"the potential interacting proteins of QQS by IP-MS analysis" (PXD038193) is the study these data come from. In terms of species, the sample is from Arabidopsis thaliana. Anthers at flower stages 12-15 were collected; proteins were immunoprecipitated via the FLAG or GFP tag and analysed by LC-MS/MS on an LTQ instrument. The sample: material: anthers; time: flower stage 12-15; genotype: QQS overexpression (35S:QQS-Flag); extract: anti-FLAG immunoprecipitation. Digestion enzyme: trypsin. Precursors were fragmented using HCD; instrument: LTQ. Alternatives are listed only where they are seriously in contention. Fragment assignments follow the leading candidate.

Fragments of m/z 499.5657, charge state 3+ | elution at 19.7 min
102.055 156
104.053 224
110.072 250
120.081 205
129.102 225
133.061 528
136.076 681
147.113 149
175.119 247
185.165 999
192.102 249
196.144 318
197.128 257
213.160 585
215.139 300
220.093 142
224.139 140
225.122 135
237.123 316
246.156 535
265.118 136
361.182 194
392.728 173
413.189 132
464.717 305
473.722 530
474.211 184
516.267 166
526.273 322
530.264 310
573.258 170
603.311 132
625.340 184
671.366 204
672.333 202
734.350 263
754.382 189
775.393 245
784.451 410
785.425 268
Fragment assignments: y1+ +N (133.061), y2+ +S (220.093), b8++ (473.722), b9++ +L (530.264), b8-H2O++ (464.717), immonium E (102.055), immonium M (104.053), immonium H (110.072)
Sequence: HLEEHVSNLMSSN (prob. 65%)
Precursor neutral mass: 1495.675 Da